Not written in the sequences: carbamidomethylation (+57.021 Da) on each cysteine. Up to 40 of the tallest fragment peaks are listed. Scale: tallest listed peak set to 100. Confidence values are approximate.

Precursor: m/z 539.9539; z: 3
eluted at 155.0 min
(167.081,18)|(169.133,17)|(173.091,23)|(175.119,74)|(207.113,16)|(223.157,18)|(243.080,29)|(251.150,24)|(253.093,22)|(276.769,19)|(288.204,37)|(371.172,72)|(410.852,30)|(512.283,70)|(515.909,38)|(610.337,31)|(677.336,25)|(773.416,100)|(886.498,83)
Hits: {"(-17.03)-QMGVPVHINIEEIR": "very high"}
Modifications: cyclisation to pyroglutamate on the N-terminus
Chemical formula: C71H116N20O21S
Calculated mass: 1616.8345 Da
Error: +3.3 ppm
Explained intensity: 58%
Backbone bonds with an ion: 6 of 13
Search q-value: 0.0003
Protein: Small ribosomal subunit protein uS3 (rpsC, Q9HWE1)
Protein's organism: Pseudomonas aeruginosa
Precursor neutral mass: 1616.840 Da
Stretches of unproven order: Q1-M2, G3-V6, N9-E12
Matched peaks:
(167.081,18) "?"|(169.133,17) "?"|(173.091,23) "?"|(175.119,74) "y(1)"|(207.113,16) "?"|(223.157,18) "internal HI-28"|(243.080,29) "b(2)"|(251.150,24) "internal HI"|(253.093,22) "?"|(276.769,19) "?"|(288.204,37) "y(2)"|(371.172,72) "?"|(410.852,30) "?"|(512.283,70) "y(8)^2+"|(515.909,38) "?"|(610.337,31) "?"|(677.336,25) "?"|(773.416,100) "y(6)"|(886.498,83) "y(7)"

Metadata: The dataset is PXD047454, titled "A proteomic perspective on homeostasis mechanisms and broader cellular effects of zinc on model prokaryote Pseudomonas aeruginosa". The specimen is from Pseudomonas aeruginosa PAO1. Conditions of this sample: material: cells; medium: M9 minimal medium; time: 16 h (mid-log phase). The proteins were cleaved with trypsin. Analysis was carried out on Q Exactive.